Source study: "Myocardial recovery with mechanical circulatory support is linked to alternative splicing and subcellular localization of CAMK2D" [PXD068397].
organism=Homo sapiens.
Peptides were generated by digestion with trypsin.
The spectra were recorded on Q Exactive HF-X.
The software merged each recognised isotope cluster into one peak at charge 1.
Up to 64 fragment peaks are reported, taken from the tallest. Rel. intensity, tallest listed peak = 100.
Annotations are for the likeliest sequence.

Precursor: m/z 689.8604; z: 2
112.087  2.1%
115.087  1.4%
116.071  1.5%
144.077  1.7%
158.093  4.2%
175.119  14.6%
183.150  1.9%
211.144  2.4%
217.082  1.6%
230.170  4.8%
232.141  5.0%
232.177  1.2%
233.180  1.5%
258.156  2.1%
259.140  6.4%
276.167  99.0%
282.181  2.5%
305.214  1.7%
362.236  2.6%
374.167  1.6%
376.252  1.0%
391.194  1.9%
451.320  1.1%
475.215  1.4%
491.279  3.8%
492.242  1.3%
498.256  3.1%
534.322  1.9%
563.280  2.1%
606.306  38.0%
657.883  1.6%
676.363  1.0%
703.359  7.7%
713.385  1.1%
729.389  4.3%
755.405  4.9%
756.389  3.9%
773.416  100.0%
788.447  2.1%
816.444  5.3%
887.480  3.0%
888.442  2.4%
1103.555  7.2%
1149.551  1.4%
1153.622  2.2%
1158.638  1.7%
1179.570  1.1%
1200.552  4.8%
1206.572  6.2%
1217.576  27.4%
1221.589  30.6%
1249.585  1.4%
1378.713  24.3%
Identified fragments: 773.416: y7; 276.167: y2; 606.306: b3; 1378.713: precursor; 175.119: y1; 703.359: b4; 1103.555: b8; 259.140: y2-NH3; 816.444: b5; 755.405: y7-H2O; 158.093: y1-NH3; 756.389: y7-NH3; 491.279: b2; 498.256: internal PLATD; 887.480: b6; 362.236: b1; 282.181: internal PLA; 888.442: y8; 211.144: internal PL; 788.447: a5; 258.156: y2-H2O; 112.087: imm. R-NH3; 563.280: y5; 183.150: internal PL-CO; 391.194: y3; 305.214: cleaved tag; 217.082: internal TD; 374.167: y3-NH3; 475.215: y4-NH3; 492.242: y4; 676.363: y6
Peptide call: [TMTpro]-GEDPLATDTR
P(correct): 0.99
Mods: a TMTpro tag on the N-terminus; Formula: C51[13C]7H96N14[15N]2O22; Calculated mass: 1377.7061 Da; Precursor mass error: +0.1 ppm; Bond coverage: 9 of 9; Stretches of unproven order: none